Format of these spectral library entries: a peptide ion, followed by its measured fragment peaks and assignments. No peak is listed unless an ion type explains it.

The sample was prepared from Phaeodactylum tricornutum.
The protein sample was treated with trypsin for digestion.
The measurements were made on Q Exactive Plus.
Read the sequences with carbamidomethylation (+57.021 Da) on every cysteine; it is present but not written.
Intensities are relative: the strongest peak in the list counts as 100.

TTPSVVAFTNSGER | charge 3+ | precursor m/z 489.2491
102.0549 12 imm. E
120.0806 100 imm. F
158.0912 6 y1-17
175.1185 33 y1
185.0914 16 b2-18
203.1018 11 b2
266.1490 13 PSV-18 internal
284.1594 9 PSV internal
361.1805 8 y3
417.2437 7 VVAF internal
419.2244 10 VAFT internal
448.2119 12 y4
562.2553 14 y5
663.3006 14 y6
810.3679 7 y7
881.4035 10 y8
Assignment confidence: very high

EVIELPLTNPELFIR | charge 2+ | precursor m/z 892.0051
158.0917 2 y1-17
175.1181 10 y1
183.1484 11 LP-28 internal
185.1638 3 VI-28 internal
197.1277 4 LT-18 internal
201.1226 15 a2
211.1067 3 b2-18
211.1431 8 LP internal
212.1019 1 NP internal
213.1584 3 VI internal
215.1380 7 LT internal
216.0971 3 TN internal
225.1217 3 IE-18 internal
229.1171 23 b2
243.1327 27 IE internal
324.1909 9 b3-18
342.2009 12 b3
356.2169 4 IEL internal
426.2332 1 PLTN internal
443.2479 3 a4
453.2312 3 b4-18
471.2431 18 b4
548.3550 4 y4
600.3450 5 y10^2
774.4493 11 y6
888.4847 6 y7
989.5351 10 y8
1102.6184 3 y9
1182.6521 3 y10-17
1199.6738 100 y10
1312.7632 9 y11
1441.7996 8 y12
Assignment confidence: very high

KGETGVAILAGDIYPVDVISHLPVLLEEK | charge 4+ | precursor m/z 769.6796
211.1431 9 LP internal
243.1324 5 LE internal
258.1432 12 y2-18
276.1533 9 y2
286.1380 11 GDI internal
312.1530 24 PVD internal
329.1805 9 TGVA internal
357.1748 13 LAGD internal
378.7136 6 b8^2
387.1850 7 y3-18
405.1943 8 y3
435.2553 7 b9^2
473.2360 11 b5
518.2800 10 y4
524.3016 6 PVDVI internal
572.2994 18 b6
631.3652 7 y5
643.3366 53 b7
728.4232 8 a8
746.4191 11 y13^2
756.4197 100 b8
827.4807 45 y7
844.4802 51 y15^2
869.5035 39 b9
926.0145 20 y16^2
940.5593 18 y8
1077.6309 11 y9
1112.5874 40 b12
1164.6587 19 y10
1225.6704 9 b13
1277.7385 14 y11
1376.8081 6 y12
1491.8378 8 y13
1687.9581 17 y15
Assignment confidence: very high

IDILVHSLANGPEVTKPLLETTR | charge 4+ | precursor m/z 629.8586
175.1183 8 y1
183.1481 5 PL-28 internal
199.1068 4 PE-28 internal
199.1797 5 IL-28 internal
201.1225 31 a2
211.1431 4 PL internal
212.1376 4 TK-18 internal
225.0976 7 HS internal
227.1015 10 PE internal
227.1748 5 IL internal
229.1173 29 b2
230.1488 13 TK internal
237.1342 6 VH internal
284.1227 5 GPE internal
326.1695 4 PEV internal
342.2010 15 b3
377.2131 7 y3
415.2409 6 y7^2
441.2697 3 DILV internal
461.9306 5 y12^3
479.2876 6 y8^2
506.2549 9 y4
579.3466 4 y10^2
619.3388 12 y5
634.8633 3 y11-18^2
643.8679 3 y11^2
655.0234 5 y18^3
692.3955 8 y12^2
720.9021 6 y13^2
760.4304 6 b7-18
777.9276 5 y14^2
778.4362 9 b7
813.4461 9 y15^2
829.4739 100 y7
869.9834 4 y16^2
904.9880 5 y17-17^2
905.4946 6 y17-17^2 isotope
913.5026 11 y17^2
957.5721 12 y8
962.5637 3 b9
973.5267 6 y18-17^2
982.0330 8 y18^2
1058.6160 25 y9
1157.6852 6 y10
Assignment confidence: very high

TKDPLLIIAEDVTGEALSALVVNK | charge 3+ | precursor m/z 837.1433
183.1489 12 PL-28 internal
185.1281 29 IA internal
187.0710 12 GE internal
199.1799 21 LL-28 internal
201.0866 32 AE internal
201.1228 10 VT internal
211.1437 24 PL internal
227.1750 19 LL internal
230.1494 24 b2
244.1284 23 y2-17
245.0762 11 ED internal
254.1494 11 ALS-18 internal
258.1080 15 GEA internal
261.1550 82 y2
272.1599 27 ALS internal
284.1969 9 ALV internal
288.1192 16 TGE internal
314.1702 9 IAE internal
316.1132 36 AED internal
316.1492 10 DVT internal
324.2270 39 PLL internal
326.1684 22 DPL internal
343.1999 10 y3-17
345.1757 34 b3
359.1546 14 TGEA internal
360.2230 77 y3
371.2287 29 SALV internal
387.1877 12 VTGE internal
415.1812 11 AEDV internal
429.1971 27 IAED internal
437.3115 22 PLLI internal
439.2540 26 DPLL internal
459.2930 55 y4
550.3983 10 PLLII internal
572.3771 35 y5
643.4139 42 y6
668.3976 54 b6
730.4443 100 y7
763.4675 11 b7-18
781.4808 91 b7
843.5322 52 y8
894.5667 39 b8
914.5625 47 y9
965.6018 13 b9
1043.6113 22 y10
1100.6292 66 y11
1201.6764 55 y12
1209.6805 33 b11
1308.7332 13 b12
Assignment confidence: very high